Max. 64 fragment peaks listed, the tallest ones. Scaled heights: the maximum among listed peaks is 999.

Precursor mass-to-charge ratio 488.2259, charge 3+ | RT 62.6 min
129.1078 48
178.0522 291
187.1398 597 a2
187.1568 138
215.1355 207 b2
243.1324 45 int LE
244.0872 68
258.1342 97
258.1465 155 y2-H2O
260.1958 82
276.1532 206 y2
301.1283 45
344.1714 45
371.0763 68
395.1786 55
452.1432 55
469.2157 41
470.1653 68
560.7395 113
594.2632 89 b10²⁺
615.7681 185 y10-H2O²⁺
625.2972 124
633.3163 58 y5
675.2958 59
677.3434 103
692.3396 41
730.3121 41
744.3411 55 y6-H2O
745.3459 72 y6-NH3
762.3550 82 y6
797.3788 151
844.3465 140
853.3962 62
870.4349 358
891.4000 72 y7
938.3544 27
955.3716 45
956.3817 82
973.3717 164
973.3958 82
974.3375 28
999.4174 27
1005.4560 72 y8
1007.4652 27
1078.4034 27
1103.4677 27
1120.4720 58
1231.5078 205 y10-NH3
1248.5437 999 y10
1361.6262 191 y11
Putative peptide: TLENNEENKDEK
How sure: 0.99
Calculated monoisotopic mass: 1461.6583 Da
Mass error: -1.7 ppm

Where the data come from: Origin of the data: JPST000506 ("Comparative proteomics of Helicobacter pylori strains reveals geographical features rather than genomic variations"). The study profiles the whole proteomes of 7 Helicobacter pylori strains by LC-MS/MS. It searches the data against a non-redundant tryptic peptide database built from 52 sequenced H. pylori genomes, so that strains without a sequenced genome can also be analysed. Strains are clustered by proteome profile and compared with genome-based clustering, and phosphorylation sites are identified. Sample conditions: organism: Helicobacter pylori. The proteins had been digested by trypsin.